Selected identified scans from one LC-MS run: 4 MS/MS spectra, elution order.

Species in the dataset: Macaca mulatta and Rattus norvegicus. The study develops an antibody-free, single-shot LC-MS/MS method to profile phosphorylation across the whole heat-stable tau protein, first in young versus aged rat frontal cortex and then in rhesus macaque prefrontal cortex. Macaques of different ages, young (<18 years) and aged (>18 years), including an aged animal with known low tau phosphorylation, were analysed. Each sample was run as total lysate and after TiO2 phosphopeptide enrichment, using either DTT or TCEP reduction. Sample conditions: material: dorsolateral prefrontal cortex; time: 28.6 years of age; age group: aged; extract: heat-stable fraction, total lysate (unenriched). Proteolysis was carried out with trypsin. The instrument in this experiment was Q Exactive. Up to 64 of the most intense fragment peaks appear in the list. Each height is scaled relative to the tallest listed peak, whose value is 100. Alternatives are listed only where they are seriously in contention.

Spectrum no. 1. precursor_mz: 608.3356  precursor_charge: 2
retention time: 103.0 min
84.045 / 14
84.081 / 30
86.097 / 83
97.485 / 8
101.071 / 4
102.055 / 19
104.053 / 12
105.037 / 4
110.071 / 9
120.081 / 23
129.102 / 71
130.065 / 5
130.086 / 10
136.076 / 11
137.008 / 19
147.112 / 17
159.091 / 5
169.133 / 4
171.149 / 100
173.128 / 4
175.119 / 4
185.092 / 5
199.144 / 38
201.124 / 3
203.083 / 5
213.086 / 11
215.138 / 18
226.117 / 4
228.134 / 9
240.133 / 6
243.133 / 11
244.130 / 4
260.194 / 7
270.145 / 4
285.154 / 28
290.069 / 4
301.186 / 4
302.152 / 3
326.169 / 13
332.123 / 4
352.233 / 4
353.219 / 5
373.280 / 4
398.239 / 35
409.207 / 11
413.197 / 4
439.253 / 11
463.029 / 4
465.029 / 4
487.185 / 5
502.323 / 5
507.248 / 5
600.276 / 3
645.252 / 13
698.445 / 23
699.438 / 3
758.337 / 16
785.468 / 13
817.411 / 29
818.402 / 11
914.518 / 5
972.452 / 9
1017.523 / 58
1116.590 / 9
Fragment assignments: 147.112 -> y1; 260.194 -> y2; 373.280 -> y3; 502.323 -> y4; 698.445 -> y6; 785.468 -> y7; 914.518 -> y8; 1017.523 -> y9; 1116.590 -> y10; 199.144 -> b2; 302.152 -> b3; 129.102 -> y1-H2O; 130.086 -> y1-NH3; 171.149 -> a2; 185.092 -> int(SP); 203.083 -> int(VC); 215.138 -> int(EI-CO); 243.133 -> int(EI); 326.169 -> int(PVE); 332.123 -> int(VCE); 439.253 -> int(PVEI); 84.045 -> imm(E-H2O); 84.081 -> imm(K-NH3); 86.097 -> imm(L/I); 102.055 -> imm(E)
Best match: VVCESPVEIIK (confidence 99%)
Chemical formula: C54H94N12O17S; Precursor error: -1.2 ppm; Observed mass: 1214.657 Da

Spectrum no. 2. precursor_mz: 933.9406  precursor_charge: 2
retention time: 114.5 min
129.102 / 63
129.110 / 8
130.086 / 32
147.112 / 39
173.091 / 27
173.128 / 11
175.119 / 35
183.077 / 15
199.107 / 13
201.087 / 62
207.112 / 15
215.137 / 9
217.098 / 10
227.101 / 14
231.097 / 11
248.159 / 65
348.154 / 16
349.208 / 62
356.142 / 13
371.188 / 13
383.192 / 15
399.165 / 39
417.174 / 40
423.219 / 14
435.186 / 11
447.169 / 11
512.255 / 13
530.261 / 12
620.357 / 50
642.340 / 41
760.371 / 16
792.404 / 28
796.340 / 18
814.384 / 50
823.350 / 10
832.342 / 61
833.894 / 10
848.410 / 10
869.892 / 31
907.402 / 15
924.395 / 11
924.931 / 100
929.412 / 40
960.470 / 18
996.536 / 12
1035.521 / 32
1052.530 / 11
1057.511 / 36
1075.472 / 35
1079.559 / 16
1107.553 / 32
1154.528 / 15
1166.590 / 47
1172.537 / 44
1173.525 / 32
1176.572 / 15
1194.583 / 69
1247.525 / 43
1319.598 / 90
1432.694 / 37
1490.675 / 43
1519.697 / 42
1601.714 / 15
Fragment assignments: 147.112 -> y1; 248.159 -> y2; 349.208 -> y3; 620.357 -> y6; 792.404 -> y8; 929.412 -> y9; 1057.511 -> y10; 1172.537 -> y11; 1319.598 -> y12; 1432.694 -> y13; 1519.697 -> y14; 760.371 -> y14++; 833.894 -> y15++; 201.087 -> b2; 348.154 -> b3; 435.186 -> b4; 1075.472 -> b9; 1247.525 -> b11; 129.102 -> y1-H2O; 130.086 -> y1-NH3; 1154.528 -> y11-H2O; 183.077 -> b2-H2O; 417.174 -> b4-H2O; 530.261 -> b5-H2O; 1601.714 -> b15-H2O; 173.091 -> a2; 924.931 -> parent-H2O++; 215.137 -> int(TI)
Best match: EAFSLFDKDGDGTITTK and a sodium ion in place of a proton (+21.982 Da), position not fixed by the fragments (confidence 90%)
Observed mass: 1865.867 Da

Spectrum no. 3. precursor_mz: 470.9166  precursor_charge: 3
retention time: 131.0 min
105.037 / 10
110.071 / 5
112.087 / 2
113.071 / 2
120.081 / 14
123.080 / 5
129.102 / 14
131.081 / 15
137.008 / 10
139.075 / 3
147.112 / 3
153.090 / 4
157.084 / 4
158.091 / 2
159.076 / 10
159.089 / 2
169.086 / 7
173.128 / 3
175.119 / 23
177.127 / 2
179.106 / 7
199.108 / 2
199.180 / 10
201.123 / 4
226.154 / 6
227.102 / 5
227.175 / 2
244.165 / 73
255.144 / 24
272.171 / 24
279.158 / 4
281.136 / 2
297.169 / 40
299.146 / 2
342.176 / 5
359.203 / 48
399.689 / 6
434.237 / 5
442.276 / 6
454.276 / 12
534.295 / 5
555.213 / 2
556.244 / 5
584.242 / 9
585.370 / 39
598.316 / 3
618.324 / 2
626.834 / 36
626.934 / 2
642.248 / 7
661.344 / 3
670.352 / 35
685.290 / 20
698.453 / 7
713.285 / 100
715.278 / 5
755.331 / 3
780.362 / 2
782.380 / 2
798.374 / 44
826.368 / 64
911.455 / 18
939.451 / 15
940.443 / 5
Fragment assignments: 175.119 -> y1; 272.171 -> y2; 359.203 -> y3; 585.370 -> y5; 698.453 -> y6; 534.295 -> y9++; 626.834 -> y11++; 670.352 -> y12++; 159.076 -> b2; 713.285 -> b7; 826.368 -> b8; 939.451 -> b9; 158.091 -> y1-NH3; 255.144 -> y2-NH3; 342.176 -> y3-NH3; 454.276 -> y4-H2O; 618.324 -> y11-NH3++; 661.344 -> y12-H2O++; 131.081 -> a2; 685.290 -> a7; 798.374 -> a8; 911.455 -> a9; 173.128 -> int(LS-CO); 199.180 -> int(LI-CO); 201.123 -> int(LS); 227.175 -> int(LI); 112.087 -> imm(R-NH3); 120.081 -> imm(F)
Best match: ASGQAFELILSPR and a sodium ion in place of a proton (+21.982 Da), position not fixed by the fragments (confidence 90%)
Observed mass: 1409.728 Da

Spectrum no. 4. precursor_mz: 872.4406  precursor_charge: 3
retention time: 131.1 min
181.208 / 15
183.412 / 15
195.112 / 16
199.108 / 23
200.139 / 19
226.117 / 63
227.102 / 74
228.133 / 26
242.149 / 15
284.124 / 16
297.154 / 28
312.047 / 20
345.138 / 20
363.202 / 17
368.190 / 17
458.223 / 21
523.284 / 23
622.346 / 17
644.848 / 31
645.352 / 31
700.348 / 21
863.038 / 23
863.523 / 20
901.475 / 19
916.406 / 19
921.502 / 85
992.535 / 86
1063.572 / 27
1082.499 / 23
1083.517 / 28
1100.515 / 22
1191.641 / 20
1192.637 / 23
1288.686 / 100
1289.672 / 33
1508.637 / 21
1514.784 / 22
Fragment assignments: 523.284 -> y4; 622.346 -> y5; 921.502 -> y8; 992.535 -> y9; 1063.572 -> y10; 1191.641 -> y12; 1288.686 -> y13; 644.848 -> y13++; 1514.784 -> y15; 345.138 -> b3; 458.223 -> b4; 916.406 -> b8; 1100.515 -> b10; 1082.499 -> b10-H2O; 199.108 -> int(PE-CO); 226.117 -> int(PGA); 227.102 -> int(PE); 242.149 -> int(AGL); 284.124 -> int(EPG); 297.154 -> int(PGAA); 368.190 -> int(PGAAA); 645.352 -> y13++ iso1; 1192.637 -> y12 iso1
Best match: TQDISQQDLAPEPGAAAGLEVFTQK as its M+1 isotope (confidence 90%)
Chemical formula: C113H180N30O41; Protein: Erythrocyte membrane protein band 4.1 like 1 (EPB41L1, F6UAX5); Observed mass: 2614.300 Da (M+1 peak)